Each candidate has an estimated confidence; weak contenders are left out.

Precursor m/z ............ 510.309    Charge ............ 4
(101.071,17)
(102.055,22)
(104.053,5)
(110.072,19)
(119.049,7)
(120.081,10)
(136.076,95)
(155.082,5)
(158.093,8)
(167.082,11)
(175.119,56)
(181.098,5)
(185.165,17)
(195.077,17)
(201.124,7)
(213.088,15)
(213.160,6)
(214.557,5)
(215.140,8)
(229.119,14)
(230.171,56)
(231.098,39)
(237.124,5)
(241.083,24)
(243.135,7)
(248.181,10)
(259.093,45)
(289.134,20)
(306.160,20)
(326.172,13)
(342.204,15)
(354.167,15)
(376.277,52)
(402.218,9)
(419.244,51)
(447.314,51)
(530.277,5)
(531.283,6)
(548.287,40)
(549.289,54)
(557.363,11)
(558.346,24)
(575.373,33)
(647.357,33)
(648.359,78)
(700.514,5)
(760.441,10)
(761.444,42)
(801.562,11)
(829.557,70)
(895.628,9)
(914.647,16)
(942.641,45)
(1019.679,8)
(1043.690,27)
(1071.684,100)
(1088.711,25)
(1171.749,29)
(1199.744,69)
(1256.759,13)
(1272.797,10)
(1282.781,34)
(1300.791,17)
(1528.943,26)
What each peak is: imm. Q at 101.071, imm. E at 102.055, imm. Y at 136.076, whole tag at 230.171, y1 at 376.277, y2 at 447.314, y3-H2O at 557.363, y3-NH3 at 558.346, y3 at 575.373, b2 at 700.514, a3 at 801.562, b3 at 829.557, a4 at 914.647, b4 at 942.641, a5 at 1043.690, b5 at 1071.684, a6 at 1171.749, b6 at 1199.744, a7 at 1272.797, b7-H2O at 1282.781, b7 at 1300.791
Peptide: [TMT6plex]-K[TMT6plex]LELEQTYQAK[TMT6plex] - secure
Mods: a TMT 6/10/11-plex tag on the N-terminus, a TMT 6/10/11-plex tag on K1 and a TMT 6/10/11-plex tag on K11
Elemental formula: C84[13C]12H159N18[15N]3O26
Intensity explained: 48%
Bonds covered: 9 of 10
Peptide ends: one end was not made by the enzyme

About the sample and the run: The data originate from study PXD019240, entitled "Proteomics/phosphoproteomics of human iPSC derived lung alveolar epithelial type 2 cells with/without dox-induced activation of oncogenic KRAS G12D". Biological source: Homo sapiens. Recorded for this sample: strain: iPSC line with NKX2-1 GFP and SFTPC tdTomato reporters; material: iPSC-derived alveolar epithelial type 2 cells; genotype: doxycycline-inducible KRAS G12D in AAVS1; extract: whole proteome; tmt mix: doxycycline vs vehicle. The proteins underwent trypsin digestion. Run on Q Exactive HF-X. Multiply charged fragments may be listed at their singly charged m/z, since the data were charge-deconvoluted.